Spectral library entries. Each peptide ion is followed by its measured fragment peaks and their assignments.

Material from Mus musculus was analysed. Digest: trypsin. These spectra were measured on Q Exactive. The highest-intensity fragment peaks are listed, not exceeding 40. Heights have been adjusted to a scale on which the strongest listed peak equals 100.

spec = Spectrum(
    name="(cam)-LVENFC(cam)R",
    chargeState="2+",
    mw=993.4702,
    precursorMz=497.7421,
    mass=[126.022, 129.102, 136.076, 141.102, 143.118, 169.170, 175.119, 197.165, 208.063, 209.132, 225.160, 227.143, 227.178, 242.186, 265.118, 269.136, 270.181, 318.123, 319.242, 321.177, 335.149, 337.252, 390.165, 439.138, 440.132, 462.267, 465.190, 480.279, 482.217, 535.308, 579.234, 596.260, 701.394, 707.295, 708.282, 725.300, 736.272, 824.370, 836.368, 993.475],
    int=[8, 3, 7, 3, 81, 4, 7, 12, 4, 4, 4, 5, 2, 53, 3, 15, 6, 5, 12, 3, 2, 38, 2, 6, 3, 63, 3, 5, 5, 2, 3, 22, 6, 8, 7, 100, 3, 38, 3, 4],
    annotation=["", "", "", "", "a1", "", "y1", "", "", "", "", "", "", "a2", "", "", "b2", "y2-NH3", "", "", "y2", "", "", "", "", "", "y3-NH3", "", "y3", "", "y4-NH3", "y4", "", "y5-H2O", "y5-NH3", "y5", "", "y6", "", ""]
)
Certainty: 85%